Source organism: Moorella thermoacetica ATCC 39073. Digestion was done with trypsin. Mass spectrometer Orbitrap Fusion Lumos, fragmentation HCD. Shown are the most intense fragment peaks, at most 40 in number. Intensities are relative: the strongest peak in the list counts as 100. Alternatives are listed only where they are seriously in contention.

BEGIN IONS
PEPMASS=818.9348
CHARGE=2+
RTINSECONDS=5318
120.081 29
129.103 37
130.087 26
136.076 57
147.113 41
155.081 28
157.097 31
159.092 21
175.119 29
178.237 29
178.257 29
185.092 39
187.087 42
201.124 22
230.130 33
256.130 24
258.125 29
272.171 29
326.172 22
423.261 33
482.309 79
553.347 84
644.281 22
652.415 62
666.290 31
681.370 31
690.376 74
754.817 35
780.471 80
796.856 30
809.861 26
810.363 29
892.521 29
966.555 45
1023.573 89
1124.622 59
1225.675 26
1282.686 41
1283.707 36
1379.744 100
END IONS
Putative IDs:
1) AWPGTTGWQVAPLPR - confident, 99%
Molecular formula: C77H113N21O19 | Calculated mass: 1635.8522 Da | Bond coverage: 12 of 14 | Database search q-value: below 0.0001 | Observed mass: 1635.855 Da | Residues the ladder does not order: A1-W2, P12-L13
Fragment annotation: 155.081 -> internal PG, 159.092 -> immonium W, 175.119 -> y1, 230.130 -> a2, 256.130 -> internal PGT, 258.125 -> b2, 272.171 -> y2, 482.309 -> y4, 553.347 -> y5, 652.415 -> y6, 681.370 -> y13-H2O++, 690.376 -> y13++, 780.471 -> y7, 966.555 -> y8, 1023.573 -> y9, 1124.622 -> y10, 1225.675 -> y11, 1282.686 -> y12, 1379.744 -> y13